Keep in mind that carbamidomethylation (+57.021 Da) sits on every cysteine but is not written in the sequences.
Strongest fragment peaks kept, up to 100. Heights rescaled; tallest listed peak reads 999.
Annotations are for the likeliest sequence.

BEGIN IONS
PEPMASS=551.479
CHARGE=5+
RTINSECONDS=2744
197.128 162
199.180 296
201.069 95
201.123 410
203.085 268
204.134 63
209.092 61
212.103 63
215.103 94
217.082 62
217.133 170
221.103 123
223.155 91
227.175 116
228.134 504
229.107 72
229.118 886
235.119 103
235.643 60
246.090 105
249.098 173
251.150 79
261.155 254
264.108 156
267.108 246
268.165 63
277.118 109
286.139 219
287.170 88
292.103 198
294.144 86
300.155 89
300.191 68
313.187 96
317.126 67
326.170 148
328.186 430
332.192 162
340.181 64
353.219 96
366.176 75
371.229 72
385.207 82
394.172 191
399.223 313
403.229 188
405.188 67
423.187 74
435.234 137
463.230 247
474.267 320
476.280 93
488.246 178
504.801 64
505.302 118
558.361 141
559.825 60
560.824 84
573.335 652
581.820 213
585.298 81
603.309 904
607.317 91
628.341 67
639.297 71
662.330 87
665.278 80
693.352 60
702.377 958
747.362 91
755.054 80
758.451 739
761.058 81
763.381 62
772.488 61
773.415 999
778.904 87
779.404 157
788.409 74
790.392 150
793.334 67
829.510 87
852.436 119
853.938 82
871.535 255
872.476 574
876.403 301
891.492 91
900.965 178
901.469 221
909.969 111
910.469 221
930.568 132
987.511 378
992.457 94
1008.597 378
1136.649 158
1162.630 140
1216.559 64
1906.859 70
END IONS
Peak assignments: {"y(4)": 476.280, "y(5)": 573.335, "y(5)²⁺": 287.170, "y(7)": 758.451, "y(8)": 871.535, "y(9)": 1008.597, "y(9)²⁺": 504.801, "y(10)": 1136.649, "b(3)": 228.134, "y(10)-H2O²⁺": 559.825}
Sequence: GVAM(+15.99)NPVEHPFGGGNHQHIGKPSTIR
Confidence: 70%
Other contenders: GVAMNPVEHPFGGGNH(+15.99)QHIGKPSTIR (15%)
Organism: Dicentrarchus labrax; Precursor neutral mass: 2752.359 Da
Probably mixed in: IDVAVEAAAGGK, 2+, precursor 550.80. Ions: y(2) 204.134, b(2) 229.118, y(3) 261.155, b(3) 328.186, y(4) 332.192, b(4) 399.223, y(5) 403.229, y(6) 474.267, y(7) 603.309, y(8) 702.377, y(9) 773.415, y(11) 987.511

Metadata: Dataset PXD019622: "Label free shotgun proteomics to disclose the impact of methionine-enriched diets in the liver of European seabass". The specimen is from Dicentrarchus labrax. Proteins were subjected to digestion with trypsin. Data acquired on Q Exactive.